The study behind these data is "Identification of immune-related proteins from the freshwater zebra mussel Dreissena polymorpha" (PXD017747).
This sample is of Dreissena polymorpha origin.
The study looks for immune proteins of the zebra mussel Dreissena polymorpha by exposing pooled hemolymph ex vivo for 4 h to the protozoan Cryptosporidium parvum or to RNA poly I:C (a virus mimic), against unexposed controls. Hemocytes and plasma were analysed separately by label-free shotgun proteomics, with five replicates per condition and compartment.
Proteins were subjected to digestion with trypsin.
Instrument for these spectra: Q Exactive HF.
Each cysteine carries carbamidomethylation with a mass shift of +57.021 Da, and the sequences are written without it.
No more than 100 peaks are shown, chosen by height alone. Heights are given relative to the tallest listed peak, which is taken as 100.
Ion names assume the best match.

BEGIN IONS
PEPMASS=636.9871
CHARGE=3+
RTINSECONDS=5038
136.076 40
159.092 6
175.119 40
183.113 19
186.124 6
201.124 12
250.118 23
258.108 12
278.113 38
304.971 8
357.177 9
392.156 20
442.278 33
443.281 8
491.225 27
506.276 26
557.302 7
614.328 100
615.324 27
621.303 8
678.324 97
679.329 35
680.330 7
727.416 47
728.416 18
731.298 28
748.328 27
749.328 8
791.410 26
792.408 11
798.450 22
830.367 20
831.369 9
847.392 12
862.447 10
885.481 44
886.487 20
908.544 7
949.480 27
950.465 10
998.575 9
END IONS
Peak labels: 175.119 = y_1 +R | 506.276 = y_4 +M[+15.9949]AI | 621.303 = y_5 +D | 678.324 = y_6 +G | 791.410 = y_7 +L | 862.447 = y_8 +A | 949.480 = y_9 +S | 278.113 = b_2 +NY | 392.156 = b_3 +N | 491.225 = b_4 +V | 748.328 = b_6 +QE | 847.392 = b_7 +V | 442.278 = y_4-CH4SO | 557.302 = y_5-CH4SO | 614.328 = y_6-CH4SO | 727.416 = y_7-CH4SO | 798.450 = y_8-CH4SO | 885.481 = y_9-CH4SO | 731.298 = b_6-NH3 | 830.367 = b_7-NH3 | 250.118 = a_2 | 183.113 = int(LS-H2O) | 201.124 = int(LS) | 258.108 = int(QE) | 357.177 = int(VQE) | 136.076 = Y immonium | 443.281 = y_4-CH4SO 13C | 679.329 = y_6 13C | 680.330 = y_6 13C2 | 728.416 = y_7-CH4SO 13C | 749.328 = b_6 13C | 792.408 = y_7 13C | 831.369 = b_7-NH3 13C | 886.487 = y_9-CH4SO 13C
Likeliest peptide: NYNVQEVLSALGDM[+15.9949]AIR
Confidence: confident, 99%
Mods: oxidation on M14
Calculated monoisotopic mass: 1907.9411 Da
Precursor error: -0.9 ppm
Explained intensity: 92%
Bonds covered: 12 of 16
Organism: Dreissena polymorpha
Order not shown by the fragments: N1-Y2, Q5-E6, M14-I16